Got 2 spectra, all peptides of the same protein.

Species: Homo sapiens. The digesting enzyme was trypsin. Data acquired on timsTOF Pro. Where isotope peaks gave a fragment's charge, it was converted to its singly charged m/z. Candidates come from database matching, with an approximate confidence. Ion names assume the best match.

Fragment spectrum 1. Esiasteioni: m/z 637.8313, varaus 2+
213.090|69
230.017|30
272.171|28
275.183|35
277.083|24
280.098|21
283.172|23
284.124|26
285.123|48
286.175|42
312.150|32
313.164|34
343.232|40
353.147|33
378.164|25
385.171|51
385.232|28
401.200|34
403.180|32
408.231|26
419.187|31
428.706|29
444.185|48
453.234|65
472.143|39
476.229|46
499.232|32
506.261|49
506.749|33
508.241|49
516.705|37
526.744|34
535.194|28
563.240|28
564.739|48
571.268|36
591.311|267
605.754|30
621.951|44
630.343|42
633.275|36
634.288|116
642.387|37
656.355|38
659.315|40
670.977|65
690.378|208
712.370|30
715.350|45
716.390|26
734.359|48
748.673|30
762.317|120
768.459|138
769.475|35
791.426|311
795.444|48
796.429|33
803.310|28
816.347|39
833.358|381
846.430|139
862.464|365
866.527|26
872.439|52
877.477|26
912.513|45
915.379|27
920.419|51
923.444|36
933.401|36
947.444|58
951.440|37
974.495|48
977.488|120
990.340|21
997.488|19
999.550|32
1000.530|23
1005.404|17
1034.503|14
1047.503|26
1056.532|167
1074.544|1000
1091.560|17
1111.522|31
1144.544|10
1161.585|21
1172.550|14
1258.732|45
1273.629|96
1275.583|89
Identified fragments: 591.31 y5+, 690.38 y6+, 791.43 y7+, 862.46 y8+, 977.49 y9+, 1074.54 y10+, 1161.59 y11+, 872.44 b9+, 1056.53 y10-H2O+, 1144.54 y11-NH3+, 284.12 int(PDA), 385.17 int(PDAT)
Peptide candidates:
* LSPDATVSTEVR | 0.99

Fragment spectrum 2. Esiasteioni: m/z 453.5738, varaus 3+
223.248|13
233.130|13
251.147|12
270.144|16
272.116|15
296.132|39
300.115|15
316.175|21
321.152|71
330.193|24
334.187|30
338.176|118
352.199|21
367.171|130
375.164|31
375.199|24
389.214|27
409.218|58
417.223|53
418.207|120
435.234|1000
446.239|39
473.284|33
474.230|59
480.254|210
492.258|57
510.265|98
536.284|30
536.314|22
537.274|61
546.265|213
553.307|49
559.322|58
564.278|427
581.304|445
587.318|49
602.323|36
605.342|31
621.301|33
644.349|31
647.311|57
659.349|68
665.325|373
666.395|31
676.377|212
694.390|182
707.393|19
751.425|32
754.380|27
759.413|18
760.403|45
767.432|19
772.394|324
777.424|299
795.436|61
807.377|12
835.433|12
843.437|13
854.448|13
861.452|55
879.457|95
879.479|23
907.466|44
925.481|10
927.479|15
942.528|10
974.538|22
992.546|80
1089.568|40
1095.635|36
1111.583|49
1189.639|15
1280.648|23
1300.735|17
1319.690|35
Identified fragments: 338.18 y2+, 435.23 y3+, 564.28 y4+, 665.33 y5+, 879.46 y7+, 992.55 y8+, 644.35 y11++, 367.17 b4+, 480.25 b5+, 581.30 b6+, 694.39 b7+, 795.44 b8+, 321.15 y2-NH3+, 417.22 y3-H2O+, 418.21 y3-NH3+, 546.27 y4-H2O+, 647.31 y5-H2O+, 760.40 y6-H2O+, 861.45 y7-H2O+, 974.54 y8-H2O+, 1111.58 y9-H2O+, 676.38 b7-H2O+, 777.42 b8-H2O+, 389.21 b8-H2O++, 553.31 a6+, 666.40 a7+, 334.19 int(HLT-H2O), 352.20 int(HLT), 409.22 int(SAHL)
Peptide candidates:
* ASAHLTLTEPYR | 0.99

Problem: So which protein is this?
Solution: Adipocyte enhancer-binding protein 1 (AEBP1, Q8IUX7).

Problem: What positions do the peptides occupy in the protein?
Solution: LSPDATVSTEVR (734-745), ASAHLTLTEPYR (820-831).

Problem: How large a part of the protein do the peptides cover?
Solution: 24 of 1158 amino acid residues (2%).